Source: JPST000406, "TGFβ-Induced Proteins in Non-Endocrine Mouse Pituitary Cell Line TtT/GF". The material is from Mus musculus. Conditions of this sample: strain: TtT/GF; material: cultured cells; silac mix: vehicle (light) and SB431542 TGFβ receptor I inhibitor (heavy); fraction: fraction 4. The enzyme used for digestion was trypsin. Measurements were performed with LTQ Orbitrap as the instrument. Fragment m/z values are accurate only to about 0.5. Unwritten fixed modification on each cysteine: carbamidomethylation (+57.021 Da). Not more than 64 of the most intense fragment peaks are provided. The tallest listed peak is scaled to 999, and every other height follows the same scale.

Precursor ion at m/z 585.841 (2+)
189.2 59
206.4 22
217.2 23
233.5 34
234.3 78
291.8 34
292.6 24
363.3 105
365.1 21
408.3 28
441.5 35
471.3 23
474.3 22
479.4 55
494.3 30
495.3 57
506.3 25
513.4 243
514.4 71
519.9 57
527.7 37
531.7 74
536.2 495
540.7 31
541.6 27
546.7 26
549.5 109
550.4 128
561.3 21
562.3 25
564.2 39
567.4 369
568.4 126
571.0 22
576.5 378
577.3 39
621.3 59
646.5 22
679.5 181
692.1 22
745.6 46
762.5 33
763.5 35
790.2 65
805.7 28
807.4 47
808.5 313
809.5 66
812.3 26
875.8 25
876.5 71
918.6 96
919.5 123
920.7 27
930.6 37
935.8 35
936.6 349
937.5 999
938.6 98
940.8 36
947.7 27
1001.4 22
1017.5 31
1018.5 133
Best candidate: VK(+6)EEEAALAAK(+6)
Confidence: 99%
Lower-ranked matches: none found
Modifications: a heavy SILAC label on K2 and a heavy SILAC label on K11
Molecular formula: C38[13C]12H87N13O18
Calculated mass: 1169.6695 Da
Share of listed intensity explained: 57%
Bond coverage: 10 of 10
Protein match: Periplakin (Ppl, Q9R269)
Neutral mass: 1169.667 Da
Peak identities: [(408.3, "y(4)"), (479.4, "y(5)"), (550.4, "y(6)"), (679.5, "y(7)"), (808.5, "y(8)"), (937.5, "y(9)"), (536.2, "y(10)++"), (234.3, "b(2)"), (363.3, "b(3)"), (621.3, "b(5)"), (763.5, "b(7)"), (876.5, "b(8)"), (947.7, "b(9)"), (1018.5, "b(10)"), (217.2, "b(2)-NH3"), (474.3, "b(4)-H2O"), (930.6, "b(9)-NH3"), (919.5, "y(9)-H2O or a(9)"), (576.5, "p-H2O++"), (809.5, "y(8) isotope"), (938.6, "y(9) isotope")]